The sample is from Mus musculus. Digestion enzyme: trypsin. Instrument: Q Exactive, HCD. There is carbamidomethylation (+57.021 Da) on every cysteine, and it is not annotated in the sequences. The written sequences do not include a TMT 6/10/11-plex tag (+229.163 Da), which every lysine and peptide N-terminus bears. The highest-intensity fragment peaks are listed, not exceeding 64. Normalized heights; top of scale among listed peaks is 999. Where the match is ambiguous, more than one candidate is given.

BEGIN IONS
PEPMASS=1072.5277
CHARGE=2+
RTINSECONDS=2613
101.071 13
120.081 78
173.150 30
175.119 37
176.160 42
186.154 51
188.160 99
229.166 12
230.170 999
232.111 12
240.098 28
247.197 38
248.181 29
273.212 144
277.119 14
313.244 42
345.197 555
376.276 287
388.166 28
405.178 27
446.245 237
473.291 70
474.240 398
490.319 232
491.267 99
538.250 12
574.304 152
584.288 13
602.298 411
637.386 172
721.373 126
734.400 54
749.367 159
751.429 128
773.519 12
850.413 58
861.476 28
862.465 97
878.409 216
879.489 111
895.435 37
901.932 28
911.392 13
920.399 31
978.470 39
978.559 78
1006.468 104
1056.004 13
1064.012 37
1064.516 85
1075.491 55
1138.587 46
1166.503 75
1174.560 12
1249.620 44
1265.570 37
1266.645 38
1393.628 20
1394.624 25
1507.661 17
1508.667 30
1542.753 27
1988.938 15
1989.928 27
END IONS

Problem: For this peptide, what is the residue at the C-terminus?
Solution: That is lysine (K).

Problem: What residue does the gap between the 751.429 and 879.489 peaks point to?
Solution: The separation is 128.060, consistent with glutamine (Q) at residue mass 128.059.

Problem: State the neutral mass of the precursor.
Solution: That works out to 2143.041 Da: (m/z − 1.00728) × 2.

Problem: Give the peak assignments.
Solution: 376.28 is y1 +K; 490.32 is y2 +N; 637.39 is y3 +F; 751.43 is y4 +N; 879.49 is y5 +Q; 978.56 is y6 +V; 1138.59 is y7 +C; 1266.65 is y8 +Q; 1542.75 is y10 +FE; 345.20 is b1 +D; 474.24 is b2 +E; 602.30 is b3 +Q; 749.37 is b4 +F; 878.41 is b5 +E; 1006.47 is b6 +Q; 1166.50 is b7 +C; 1265.57 is b8 +V; 1393.63 is b9 +Q; 1507.66 is b10 +N; 473.29 is y2-NH3; 734.40 is y4-NH3; 862.47 is y5-NH3; 1249.62 is y8-NH3; 584.29 is b3-H2O; 446.25 is a2; 574.30 is a3; 721.37 is a4; 850.41 is a5; 978.47 is a6; 1064.01 is precursor-NH3^2+; 277.12 is internal FE; 388.17 is internal QCV; 405.18 is internal EQF; 101.07 is imm Q; 120.08 is imm F; 230.17 is intact tag; 1064.52 is precursor-NH3^2+ M+1; 1394.62 is b9 M+1; 1508.67 is b10 M+1

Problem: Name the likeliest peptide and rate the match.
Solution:
1. DEQFEQCVQNFNK 0.99